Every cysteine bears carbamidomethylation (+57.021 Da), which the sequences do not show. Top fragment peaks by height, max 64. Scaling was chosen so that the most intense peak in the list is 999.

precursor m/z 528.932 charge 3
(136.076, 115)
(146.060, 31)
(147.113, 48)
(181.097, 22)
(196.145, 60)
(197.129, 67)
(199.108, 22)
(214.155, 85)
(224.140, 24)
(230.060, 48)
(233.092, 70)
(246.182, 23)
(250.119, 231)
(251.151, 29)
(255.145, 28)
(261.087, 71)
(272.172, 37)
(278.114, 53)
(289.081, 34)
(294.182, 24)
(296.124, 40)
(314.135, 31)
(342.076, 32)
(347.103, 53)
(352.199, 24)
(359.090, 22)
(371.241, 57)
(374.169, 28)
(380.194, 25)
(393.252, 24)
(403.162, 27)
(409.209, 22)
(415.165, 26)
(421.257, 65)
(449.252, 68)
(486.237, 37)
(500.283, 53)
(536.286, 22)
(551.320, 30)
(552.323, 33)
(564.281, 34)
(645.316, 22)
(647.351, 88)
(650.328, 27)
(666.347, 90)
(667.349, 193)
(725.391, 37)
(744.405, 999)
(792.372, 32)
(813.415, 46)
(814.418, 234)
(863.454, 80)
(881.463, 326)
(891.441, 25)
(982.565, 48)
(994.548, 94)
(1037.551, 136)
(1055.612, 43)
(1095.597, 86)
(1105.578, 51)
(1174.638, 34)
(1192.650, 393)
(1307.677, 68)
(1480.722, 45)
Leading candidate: NYDPTLHPFEVPR [99%]
PTMs: none
Calculated monoisotopic mass: 1583.7732 Da
Bonds covered: 10 of 12
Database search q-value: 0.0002
Protein: DDB1- and CUL4-associated factor 13 (Dcaf13, Q6PAC3)
Residues: 27-39
Order not shown by the fragments: N1-Y2, P12-R13
Fragment assignments:
* 136.076 = immonium Y
* 181.097 = internal-PT-18
* 197.129 = internal-VP
* 199.108 = internal-PT
* 250.119 = a2
* 251.151 = internal-LH
* 255.145 = y2-17
* 261.087 = b2-17
* 272.172 = y2
* 278.114 = b2
* 296.124 = internal-DPT-18
* 314.135 = internal-DPT
* 352.199 = internal-TLH
* 371.241 = y3
* 374.169 = internal-PFE
* 449.252 = internal-PTLH
* 500.283 = y4
* 647.351 = y5
* 744.405 = y6
* 863.454 = y7-18
* 881.463 = y7
* 994.548 = y8
* 1095.597 = y9
* 1174.638 = y10-18
* 1192.650 = y10
* 1307.677 = y11

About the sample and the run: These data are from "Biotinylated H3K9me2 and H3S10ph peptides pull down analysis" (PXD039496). Species of origin: Mus musculus. Sample details: strain: EGFP-SSC cell line; material: spermatogonial stem cell lysate; treatment: H3K9me2 peptide bait; time: 48 h differentiation co-culture; extract: biotin-streptavidin peptide pull-down, on-bead digest. Digestion was done with trypsin. Spectra were acquired on Orbitrap Fusion Lumos. Note that fragments of known charge are reported as if singly charged.